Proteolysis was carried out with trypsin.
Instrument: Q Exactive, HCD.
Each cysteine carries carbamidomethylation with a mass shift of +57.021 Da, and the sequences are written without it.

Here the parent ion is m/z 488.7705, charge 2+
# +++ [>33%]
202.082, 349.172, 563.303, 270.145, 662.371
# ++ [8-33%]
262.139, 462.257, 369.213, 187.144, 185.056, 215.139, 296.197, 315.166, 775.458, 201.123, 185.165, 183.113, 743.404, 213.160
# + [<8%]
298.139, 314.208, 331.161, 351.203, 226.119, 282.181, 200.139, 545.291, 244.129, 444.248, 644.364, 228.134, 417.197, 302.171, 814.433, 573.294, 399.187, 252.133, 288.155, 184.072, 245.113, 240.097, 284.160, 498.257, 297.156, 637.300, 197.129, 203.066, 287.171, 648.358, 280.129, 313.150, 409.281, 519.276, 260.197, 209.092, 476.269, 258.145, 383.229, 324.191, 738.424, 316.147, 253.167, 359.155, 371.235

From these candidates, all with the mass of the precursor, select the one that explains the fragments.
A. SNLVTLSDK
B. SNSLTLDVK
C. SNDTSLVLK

SNLVTLSDK, listed as A. b and y ions matched in the spectrum: 8 for A, 2 for B and 3 for C.

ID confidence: secure, 99%
Ion assignments: 183.113 int. VT-H2O, 184.072 b2-H2O, 185.056 b2-NH3, 185.165 int. LV-CO, 187.144 int. TL-CO, 197.129 int. TL-H2O, 200.139 int. NL-CO, 201.123 int. VT, 202.082 b2, 203.066 int. SD, 213.160 int. LV, 215.139 int. TL, 228.134 int. NL, 244.129 y2-H2O, 245.113 y2-NH3, 262.139 y2, 284.160 int. TLS-H2O, 287.171 a3, 296.197 int. LVT-H2O, 297.156 b3-H2O, 298.139 b3-NH3, 302.171 int. TLS, 314.208 int. LVT, 315.166 b3, 316.147 int. LSD, 331.161 y3-H2O, 349.172 y3, 417.197 int. TLSD, 444.248 y4-H2O, 462.257 y4, 498.257 b5-NH3, 545.291 y5-H2O, 563.303 y5, 644.364 y6-H2O, 662.371 y6, 775.458 y7